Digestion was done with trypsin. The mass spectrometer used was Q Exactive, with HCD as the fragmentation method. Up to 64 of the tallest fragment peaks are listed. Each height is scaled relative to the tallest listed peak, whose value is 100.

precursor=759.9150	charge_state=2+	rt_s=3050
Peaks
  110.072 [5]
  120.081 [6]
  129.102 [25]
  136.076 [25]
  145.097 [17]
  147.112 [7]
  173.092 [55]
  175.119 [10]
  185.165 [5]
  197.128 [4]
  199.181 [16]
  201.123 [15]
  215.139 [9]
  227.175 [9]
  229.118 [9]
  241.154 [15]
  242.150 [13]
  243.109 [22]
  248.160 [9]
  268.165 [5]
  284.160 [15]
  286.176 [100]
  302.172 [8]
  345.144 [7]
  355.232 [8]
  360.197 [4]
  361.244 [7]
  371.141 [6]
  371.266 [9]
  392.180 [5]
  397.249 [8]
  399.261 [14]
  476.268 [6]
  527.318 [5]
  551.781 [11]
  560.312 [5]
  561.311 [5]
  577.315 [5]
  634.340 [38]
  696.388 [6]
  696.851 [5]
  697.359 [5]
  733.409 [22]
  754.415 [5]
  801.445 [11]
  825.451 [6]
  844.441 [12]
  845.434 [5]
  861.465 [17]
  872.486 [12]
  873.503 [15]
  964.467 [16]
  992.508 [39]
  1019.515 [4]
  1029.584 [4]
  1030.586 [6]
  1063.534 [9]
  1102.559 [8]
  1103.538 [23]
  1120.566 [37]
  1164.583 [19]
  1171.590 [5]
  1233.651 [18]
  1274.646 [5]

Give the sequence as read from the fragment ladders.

The precursor has m/z 759.9150 and charge 2+, which gives a neutral mass of 1517.815 Da.

y series, read from the C-terminus, starting from water plus a proton (19.018):
y1 147.112: +128.094 = K
y2 248.160: +101.048 = T
y3 361.244: +113.084 = L/I
y4 476.268: +115.024 = D
y5 577.315: +101.047 = T
y6 634.340: +57.025 = G
y7 733.409: +99.069 = V
y8 861.465: +128.056 = Q
y9 992.508: +131.043 = M
y10 1120.566: +128.058 = Q
y11 1233.651: +113.085 = L/I
Step from the final y ion to the whole peptide (MH+): 285.17 = a gap that this step does not resolve

Stepping through the b ions from the N-terminus, beginning from a proton (1.007):
b2 173.092: +172.085 = a gap that could be A + T
b3 286.176: +113.084 = L/I
b4 399.261: +113.085 = L/I
b5 527.318: +128.057 = Q

Result: (172.085 Da)LLQMQVGTDLTK, incomplete where a mass is shown. L stands for leucine or isoleucine, which have the same mass.

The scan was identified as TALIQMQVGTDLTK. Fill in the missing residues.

- TA: calculated 172.085, observed 172.085
Calculated mass 1517.812 Da; observed 1517.815 Da.

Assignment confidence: 0.99
Ion assignments: 129.10 [y1-H2O]; 145.10 [a2]; 147.11 [y1]; 173.09 [b2]; 197.13 [internal LT-H2O]; 199.18 [internal LI-CO]; 201.12 [internal DL-CO]; 215.14 [internal LT]; 227.18 [internal LI]; 229.12 [internal DL]; 242.15 [internal IQ]; 248.16 [y2]; 268.17 [b3-H2O]; 286.18 [b3]; 355.23 [internal LIQ]; 361.24 [y3]; 371.27 [a4]; 399.26 [b4]; 476.27 [y4]; 527.32 [b5]; 551.78 [y10-H2O++]; 577.32 [y5]; 634.34 [y6]; 733.41 [y7]; 844.44 [y8-NH3]; 861.47 [y8]; 992.51 [y9]; 1102.56 [y10-H2O]; 1103.54 [y10-NH3]; 1120.57 [y10]; 1233.65 [y11]